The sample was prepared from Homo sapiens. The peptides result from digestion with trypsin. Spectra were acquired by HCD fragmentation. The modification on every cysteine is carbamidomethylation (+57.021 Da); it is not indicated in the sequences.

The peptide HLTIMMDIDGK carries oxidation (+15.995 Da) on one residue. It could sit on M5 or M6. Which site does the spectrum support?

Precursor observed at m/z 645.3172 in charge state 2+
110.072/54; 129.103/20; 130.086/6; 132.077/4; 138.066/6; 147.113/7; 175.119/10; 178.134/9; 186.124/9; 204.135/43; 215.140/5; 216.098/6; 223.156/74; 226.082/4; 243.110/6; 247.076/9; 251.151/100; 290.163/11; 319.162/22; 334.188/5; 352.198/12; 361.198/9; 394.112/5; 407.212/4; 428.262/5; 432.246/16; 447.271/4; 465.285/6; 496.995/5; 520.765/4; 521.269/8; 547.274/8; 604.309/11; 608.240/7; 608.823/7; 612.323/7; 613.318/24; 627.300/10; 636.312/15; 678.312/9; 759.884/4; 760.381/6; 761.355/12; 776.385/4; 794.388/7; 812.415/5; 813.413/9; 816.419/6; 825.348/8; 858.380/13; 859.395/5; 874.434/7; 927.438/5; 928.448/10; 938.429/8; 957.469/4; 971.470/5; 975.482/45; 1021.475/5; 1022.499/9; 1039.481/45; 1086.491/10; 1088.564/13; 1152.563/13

The evidence from b5+ at 612.323 and y6+ at 678.312 fits M5 and not M6. The peptide is HLTIM(+15.99)MDIDGK, with the modification on M5.

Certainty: 95%
Fragment ions:
| m/z | ion |
|---|---|
| 110.072 | immonium H |
| 129.103 | y1-H2O+ |
| 130.086 | y1-NH3+ |
| 147.113 | y1+ |
| 186.124 | y2-H2O+ |
| 204.135 | y2+ |
| 215.140 | int LT |
| 223.156 | a2+ |
| 247.076 | int MD |
| 251.151 | b2+ |
| 319.162 | y3+ |
| 334.188 | b3-H2O+ |
| 352.198 | b3+ |
| 394.112 | int M(+15.99)MD |
| 432.246 | y4+ |
| 447.271 | b4-H2O+ |
| 465.285 | b4+ |
| 547.274 | y5+ |
| 612.323 | b5+ |
| 613.318 | precursor-CH4SO++ |
| 636.312 | precursor-H2O++ |
| 678.312 | y6+ |
| 761.355 | y7-CH4SO+ |
| 794.388 | b7-CH4SO+ |
| 825.348 | y7+ |
| 858.380 | b7+ |
| 874.434 | y8-CH4SO+ |
| 938.429 | y8+ |
| 971.470 | b8+ |
| 975.482 | y9-CH4SO+ |
| 1021.475 | y9-H2O+ |
| 1022.499 | b9-CH4SO+ |
| 1039.481 | y9+ |
| 1086.491 | b9+ |
| 1088.564 | y10-CH4SO+ |
| 1152.563 | y10+ |